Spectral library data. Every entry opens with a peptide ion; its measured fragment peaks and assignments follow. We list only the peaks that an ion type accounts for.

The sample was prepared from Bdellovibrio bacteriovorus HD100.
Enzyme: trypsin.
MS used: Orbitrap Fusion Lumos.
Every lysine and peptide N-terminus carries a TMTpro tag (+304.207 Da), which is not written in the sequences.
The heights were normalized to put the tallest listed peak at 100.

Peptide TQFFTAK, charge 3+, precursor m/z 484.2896
120.080 [97.12] "imm(F)"
221.128 [3.16] "internal FT-CO"
231.112 [5.69] "internal FT-H2O"
249.123 [4.28] "internal FT"
261.683 [3.87] "y2++"
305.214 [11.06] "cleaved tag"
376.735 [4.29] "y4-H2O++"
406.262 [25.93] "b1+"
451.320 [72.17] "y1+"
506.326 [9.17] "a2+"
516.309 [11.43] "b2-H2O+"
522.357 [60.89] "y2+"
534.320 [100.00] "b2+"
605.392 [3.72] "y3-H2O+"
623.404 [43.90] "y3+"
653.394 [27.25] "a3+"
664.363 [4.50] "b3-NH3+"
681.388 [65.82] "b3+"
752.462 [4.87] "y4-H2O+"
770.472 [2.77] "y4+"
800.464 [5.98] "a4+"
828.459 [4.46] "b4+"
Confidence in the match: 99%

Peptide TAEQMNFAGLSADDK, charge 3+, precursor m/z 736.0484
120.080 [25.59] "imm(F)"
219.112 [3.71] "internal FA"
234.123 [5.73] "internal NF-CO"
240.134 [3.55] "internal GLS-H2O"
246.090 [14.56] "internal MN"
258.145 [3.16] "internal GLS"
262.118 [7.71] "internal NF"
276.134 [4.21] "internal FAG"
305.215 [8.34] "cleaved tag"
367.705 [20.68] "y4-H2O++"
374.149 [4.94] "internal QMN"
406.262 [11.60] "b1+"
451.321 [40.62] "y1+"
477.301 [21.81] "b2+"
566.348 [47.09] "y2+"
606.344 [39.16] "b3+"
663.365 [4.93] "y3-H2O+"
681.375 [53.03] "y3+"
706.407 [9.39] "a4+"
716.390 [10.02] "b4-H2O+"
734.401 [100.00] "b4+"
752.411 [39.38] "y4+"
821.438 [3.70] "y5-H2O+"
837.443 [3.87] "a5+"
839.444 [54.15] "y5+"
865.440 [35.45] "b5+"
952.519 [5.09] "y6+"
962.454 [3.81] "b6-NH3+"
979.483 [40.60] "b6+"
1009.547 [18.79] "y7+"
1080.590 [8.65] "y8+"
1098.560 [3.99] "a7+"
1126.549 [8.61] "b7+"
1197.594 [5.06] "b8+"
1237.594 [2.93] "b9-NH3+"
1254.606 [8.48] "b9+"
Confidence in the match: 99%

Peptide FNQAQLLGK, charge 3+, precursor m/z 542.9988
200.103 [6.07] "internal QA"
305.214 [11.61] "cleaved tag"
424.288 [3.43] "a1+"
451.320 [13.79] "y1+"
452.283 [34.50] "b1+"
508.341 [100.00] "y2+"
538.330 [2.46] "a2+"
566.325 [33.30] "b2+"
621.425 [44.34] "y3+"
666.388 [7.07] "a3+"
677.358 [5.45] "b3-NH3+"
694.384 [46.41] "b3+"
734.508 [12.34] "y4+"
737.425 [5.17] "a4+"
748.393 [2.30] "b4-NH3+"
765.420 [36.06] "b4+"
845.542 [2.80] "y5-NH3+"
862.567 [3.29] "y5+"
865.481 [5.70] "a5+"
876.452 [1.85] "b5-NH3+"
893.479 [36.30] "b5+"
989.537 [1.51] "b6-NH3+"
1006.565 [3.47] "b6+"
Confidence in the match: 99%

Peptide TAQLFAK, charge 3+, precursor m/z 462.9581
120.080 [47.00] "imm(F)"
200.102 [2.07] "internal AQ"
305.214 [9.44] "cleaved tag"
406.262 [18.20] "b1+"
451.319 [54.00] "y1+"
477.299 [40.82] "b2+"
522.357 [70.90] "y2+"
577.362 [13.73] "a3+"
605.357 [100.00] "b3+"
669.425 [21.69] "y3+"
690.445 [8.83] "a4+"
701.412 [2.81] "b4-NH3+"
718.441 [31.52] "b4+"
782.510 [4.21] "y4+"
Confidence in the match: 99%

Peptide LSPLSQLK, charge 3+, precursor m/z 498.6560
305.215 [17.52] "cleaved tag"
390.302 [14.11] "a1+"
418.297 [49.15] "b1+"
451.319 [93.65] "y1+"
487.320 [57.03] "b2-H2O+"
505.330 [100.00] "b2+"
564.404 [45.19] "y2+"
675.438 [8.27] "y3-NH3+"
687.473 [11.51] "a4+"
715.465 [18.65] "b4+"
779.493 [13.17] "y4+"
784.491 [10.94] "b5-H2O+"
802.504 [7.42] "b5+"
Confidence in the match: 99%